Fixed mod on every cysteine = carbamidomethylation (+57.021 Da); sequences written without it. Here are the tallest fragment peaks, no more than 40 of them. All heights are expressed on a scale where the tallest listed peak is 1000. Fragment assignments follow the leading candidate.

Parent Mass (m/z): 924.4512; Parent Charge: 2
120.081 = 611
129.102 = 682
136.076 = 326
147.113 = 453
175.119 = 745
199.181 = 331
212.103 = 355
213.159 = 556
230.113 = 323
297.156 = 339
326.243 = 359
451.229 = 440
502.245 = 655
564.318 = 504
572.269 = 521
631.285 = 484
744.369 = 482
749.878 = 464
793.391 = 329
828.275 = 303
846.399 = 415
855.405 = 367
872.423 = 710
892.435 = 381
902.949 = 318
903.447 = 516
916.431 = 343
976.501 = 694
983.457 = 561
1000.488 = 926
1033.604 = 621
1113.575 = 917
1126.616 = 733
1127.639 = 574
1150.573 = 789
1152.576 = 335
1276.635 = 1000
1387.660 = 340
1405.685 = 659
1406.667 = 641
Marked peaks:
129.10 a1
136.08 immonium Y
147.11 y1
212.10 int(TQ-H2O)
230.11 int(TQ)
297.16 b3-H2O
502.25 y4
572.27 b5
631.29 y5
744.37 y6
846.40 y14++
855.41 y7-NH3
872.42 y7
983.46 y8-NH3
1000.49 y8
1113.58 y9
1276.64 y10
1387.66 y11-H2O
1405.69 y11
Sequence: (+43.01)-LGTQEYLQQLESHMK
ID confidence: secure
Modified residues: carbamylation on the N-terminus
Monoisotopic mass: 1846.8883 Da
Precursor mass error: -0.3 ppm
Intensity explained: 50%
Protein's organism: Homo sapiens
Precursor neutral mass: 1846.888 Da

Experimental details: The sample comes from Homo sapiens. Recorded for this sample: run type: fraction series; strain: HEK293; material: cells; fraction: 09. For digestion, trypsin was used. Fragmentation: HCD.